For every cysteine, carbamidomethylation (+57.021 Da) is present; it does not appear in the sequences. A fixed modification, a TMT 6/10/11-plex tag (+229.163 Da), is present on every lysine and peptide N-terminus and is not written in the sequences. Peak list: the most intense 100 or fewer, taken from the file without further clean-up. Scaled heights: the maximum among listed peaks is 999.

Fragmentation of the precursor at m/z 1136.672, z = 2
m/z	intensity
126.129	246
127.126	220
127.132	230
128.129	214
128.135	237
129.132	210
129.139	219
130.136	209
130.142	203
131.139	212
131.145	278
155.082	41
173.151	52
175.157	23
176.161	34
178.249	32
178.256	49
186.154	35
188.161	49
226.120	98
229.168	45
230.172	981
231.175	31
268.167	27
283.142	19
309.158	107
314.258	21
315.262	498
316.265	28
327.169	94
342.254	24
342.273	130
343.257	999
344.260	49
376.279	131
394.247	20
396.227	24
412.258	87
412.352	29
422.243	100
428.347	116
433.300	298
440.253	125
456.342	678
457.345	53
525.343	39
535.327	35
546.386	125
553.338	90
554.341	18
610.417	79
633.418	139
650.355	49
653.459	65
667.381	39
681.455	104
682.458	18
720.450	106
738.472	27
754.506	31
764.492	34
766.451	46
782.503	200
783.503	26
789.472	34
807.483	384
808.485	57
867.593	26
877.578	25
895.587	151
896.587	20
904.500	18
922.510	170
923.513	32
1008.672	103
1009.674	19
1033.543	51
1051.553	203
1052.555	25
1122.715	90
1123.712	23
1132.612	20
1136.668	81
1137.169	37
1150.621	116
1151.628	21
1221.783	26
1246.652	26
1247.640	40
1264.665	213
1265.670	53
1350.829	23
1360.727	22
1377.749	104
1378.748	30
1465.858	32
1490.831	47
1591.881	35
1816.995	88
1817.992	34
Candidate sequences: {"ILPGATLINVEDSSSLGK": "secure, 99%"}
Modifications: only the fixed ones
Elemental formula: C95[13C]8H176N22[15N]2O32
Calculated monoisotopic mass: 2271.3092 Da
Intensity explained: 90%
Backbone bonds with an ion: 16 of 17
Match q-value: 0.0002
Protein: Malonyl CoA-acyl carrier protein transacylase (Dhaf_3818, B8FRS4)
Precursor neutral mass: 2271.329 Da
Matched peaks:
ion	m/z
reporter ion	126.13
reporter ion	127.13
reporter ion	127.13
reporter ion	128.13
reporter ion	128.14
reporter ion	129.13
reporter ion	129.14
reporter ion	130.14
reporter ion	130.14
reporter ion	131.14
reporter ion	131.15
internal-PG	155.08
internal-PGA	226.12
cleaved tag	230.17
cleaved tag M+1	231.18
internal-LPG	268.17
a1	315.26
a1 M+1	316.27
internal-PGAT	327.17
b1	343.26
b1 M+1	344.26
y1	376.28
a2	428.35
y2	433.30
internal-PGATL	440.25
b2	456.34
b2 M+1	457.35
y3	546.39
internal-PGATLI	553.34
internal-PGATLI M+1	554.34
b4	610.42
y4	633.42
a5	653.46
b5	681.46
b5 M+1	682.46
y5	720.45
a6	754.51
b6-18	764.49
b6	782.50
b6 M+1	783.50
y6-18	789.47
y6	807.48
y6 M+1	808.49
a7	867.59
b7-18	877.58
b7	895.59
b7 M+1	896.59
y7-18	904.50
y7	922.51
y7 M+1	923.51
b8	1008.67
b8 M+1	1009.67
y8-18	1033.54
y8	1051.55
y8 M+1	1052.56
b9	1122.72
b9 M+1	1123.71
y9-18	1132.61
precursor(2+)	1136.67
precursor(2+) M+1	1137.17
y9	1150.62
y9 M+1	1151.63
b10	1221.78
y10-18	1246.65
y10-17	1247.64
y10	1264.67
y10 M+1	1265.67
b11	1350.83
y11-17	1360.73
y11	1377.75
y11 M+1	1378.75
b12	1465.86
y12	1490.83
y13	1591.88
y16	1817.00
y16 M+1	1817.99

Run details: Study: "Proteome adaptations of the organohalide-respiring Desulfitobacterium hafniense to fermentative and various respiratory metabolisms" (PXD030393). Organism: Desulfitobacterium hafniense DCB-2. Sample details: strain: DCB-2; material: cells; extract: OFF-Gel peptide fraction; fraction: 02. The enzyme used for digestion was trypsin. Acquisition: HCD on Orbitrap Fusion Lumos.